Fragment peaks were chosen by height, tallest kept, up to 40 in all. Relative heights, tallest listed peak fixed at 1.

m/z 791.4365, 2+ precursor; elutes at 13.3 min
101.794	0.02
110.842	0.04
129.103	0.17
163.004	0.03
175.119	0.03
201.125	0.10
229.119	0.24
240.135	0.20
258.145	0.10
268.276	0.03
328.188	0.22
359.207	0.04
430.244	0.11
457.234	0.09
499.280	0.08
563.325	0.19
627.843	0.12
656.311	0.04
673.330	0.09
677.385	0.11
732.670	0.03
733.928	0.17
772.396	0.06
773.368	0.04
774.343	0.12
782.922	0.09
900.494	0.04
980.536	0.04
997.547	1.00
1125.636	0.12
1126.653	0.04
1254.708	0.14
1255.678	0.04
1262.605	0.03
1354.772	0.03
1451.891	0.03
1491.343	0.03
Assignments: 175.119 y1 +R, 359.207 y3 +PS, 430.244 y4 +A, 673.330 y6 +NE, 772.396 y7 +V, 900.494 y8 +K, 997.547 y9 +P, 499.280 y9²⁺, 1125.636 y10 +K, 563.325 y10²⁺, 1254.708 y11 +E, 627.843 y11²⁺, 677.385 y12²⁺ +V, 733.928 y13²⁺ +L, 229.119 b2 +DL, 328.188 b3 +V, 457.234 b4 +E, 656.311 y6-NH3, 980.536 y9-NH3, 201.125 a2, 782.922 parent-NH3²⁺, 240.135 internal EK-H2O, 258.145 internal EK
Proposed peptide: DLVEKPKVNEAPSR (99%)
Monoisotopic mass: 1580.8522 Da
Cleavages seen: 11 of 13
Observed mass: 1580.858 Da
Residues whose order the peaks leave open: N9-E10, P12-S13

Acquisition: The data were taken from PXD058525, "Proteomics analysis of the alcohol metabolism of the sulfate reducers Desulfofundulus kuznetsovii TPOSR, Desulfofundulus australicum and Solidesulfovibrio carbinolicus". Experimental condition: material: cells; genotype: wild type; treatment: electron donor: methanol; dose: 20 mM; medium: sulfate basal medium with cobalt and vitamin B12; time: mid-exponential phase. Proteolytic enzyme: trypsin. MS/MS on Orbitrap Exploris 480, fragmentation by HCD.